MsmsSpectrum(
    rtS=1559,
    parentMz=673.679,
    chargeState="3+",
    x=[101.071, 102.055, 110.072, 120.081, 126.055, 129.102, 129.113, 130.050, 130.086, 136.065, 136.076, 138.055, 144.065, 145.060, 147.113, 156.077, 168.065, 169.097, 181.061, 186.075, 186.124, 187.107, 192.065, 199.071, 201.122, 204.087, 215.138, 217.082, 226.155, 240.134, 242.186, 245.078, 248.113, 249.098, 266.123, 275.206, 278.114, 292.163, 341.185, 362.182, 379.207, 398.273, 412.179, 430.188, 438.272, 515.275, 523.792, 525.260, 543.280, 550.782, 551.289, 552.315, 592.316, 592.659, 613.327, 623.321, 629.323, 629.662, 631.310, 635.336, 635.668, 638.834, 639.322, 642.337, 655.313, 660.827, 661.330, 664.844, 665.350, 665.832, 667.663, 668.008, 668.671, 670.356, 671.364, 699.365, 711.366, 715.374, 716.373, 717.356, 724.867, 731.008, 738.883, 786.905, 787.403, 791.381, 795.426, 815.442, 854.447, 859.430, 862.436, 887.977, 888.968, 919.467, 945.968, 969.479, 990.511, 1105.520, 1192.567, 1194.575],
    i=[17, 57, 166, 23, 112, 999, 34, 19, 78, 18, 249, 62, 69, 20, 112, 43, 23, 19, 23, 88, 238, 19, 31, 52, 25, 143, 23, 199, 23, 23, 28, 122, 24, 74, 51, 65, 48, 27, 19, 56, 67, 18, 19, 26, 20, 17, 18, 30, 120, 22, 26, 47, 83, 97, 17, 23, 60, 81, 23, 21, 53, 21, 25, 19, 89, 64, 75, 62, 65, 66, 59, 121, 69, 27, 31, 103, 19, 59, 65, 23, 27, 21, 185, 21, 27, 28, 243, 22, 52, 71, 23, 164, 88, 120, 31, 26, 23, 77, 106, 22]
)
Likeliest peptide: DEGKLGVKSGEGFYNYKK (firm, 99%)
Mods: none | Molecular formula: C91H139N23O29 | Monoisotopic mass: 2018.0109 Da | Intensity explained: 54% | Measured neutral mass: 2018.015 Da | Order not shown by the fragments: G3-K4, G6-V7, G10-E11
Explained peaks:
  102.055 imm. E
  120.081 imm. F
  129.102 y1-H2O
  130.086 y1-NH3
  136.076 imm. Y
  147.113 y1
  217.082 a2
  245.078 b2
  275.206 y2
  341.185 b7-H2O++
  412.179 b4-H2O
  430.188 b4
  438.272 y3
  525.260 b5-H2O
  543.280 b5
  550.782 b11++
  551.289 b11++ iso1
  552.315 y4
  635.336 y17+++
  660.827 y11++
  661.330 y11++ iso1
  667.663 p-H2O+++
  668.008 p-NH3+++
  699.365 b7
  715.374 y5
  738.883 y13++
  786.905 y14-NH3++
  787.403 y14-NH3++ iso1
  791.381 b15++
  795.426 y14++
  862.436 y6
  887.977 y16++
  919.467 y7
  1105.520 y9
  1192.567 y10

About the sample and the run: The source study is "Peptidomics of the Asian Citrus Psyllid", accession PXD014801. Sample: Diaphorina citri. Data were acquired on peptides that had not been treated with a protease. Spectra from Orbitrap Fusion Lumos.